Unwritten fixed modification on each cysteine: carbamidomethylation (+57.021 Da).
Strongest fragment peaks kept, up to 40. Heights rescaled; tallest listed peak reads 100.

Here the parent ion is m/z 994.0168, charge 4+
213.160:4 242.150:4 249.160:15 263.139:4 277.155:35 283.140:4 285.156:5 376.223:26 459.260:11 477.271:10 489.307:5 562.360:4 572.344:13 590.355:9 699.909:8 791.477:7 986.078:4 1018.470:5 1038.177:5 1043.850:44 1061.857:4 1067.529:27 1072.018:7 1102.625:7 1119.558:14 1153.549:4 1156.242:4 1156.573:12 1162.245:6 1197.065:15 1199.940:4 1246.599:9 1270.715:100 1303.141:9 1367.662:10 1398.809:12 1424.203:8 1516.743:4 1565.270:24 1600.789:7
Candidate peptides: {"YLVLQGVAPGQLELVSYGKERPVATGNDEQSWAQNR": 0.90}
Mods: none; Mass error: +6.3 ppm; Observed mass: 3972.038 Da
Annotation: 213.160 = int. LV, 242.150 = int. LQ, 249.160 = a2, 277.155 = b2, 283.140 = int. PGQ, 285.156 = int. QGV, 376.223 = b3, 489.307 = b4, 1018.470 = y8, 1043.850 = y28^3+, 1067.529 = y29^3+, 1072.018 = y19^2+, 1119.558 = y31^3+, 1153.549 = y20^2+, 1162.245 = y32^3+, 1197.065 = y21^2+, 1199.940 = y33^3+, 1246.599 = y22^2+, 1303.141 = y23^2+, 1367.662 = y24^2+, 1424.203 = y25^2+, 1516.743 = y27^2+, 1565.270 = y28^2+, 1600.789 = y29^2+
Further peaks fit a co-eluting peptide: VYLTLKPAPVDTGIVFVR, charge 2, m/z 994.58; its peaks: 263.139 = b2, 477.271 = b4, 590.355 = b5, 791.477 = y7, 1102.625 = y10, 1270.715 = y12, 1398.809 = y13

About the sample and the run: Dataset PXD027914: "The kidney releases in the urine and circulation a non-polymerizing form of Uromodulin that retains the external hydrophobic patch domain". Sample conditions: organism: Homo sapiens; method: Orbitrap Fusion Lumos, trypsin digest, EThcD. Protease for the digest: trypsin. Which fragmentation method? HCD.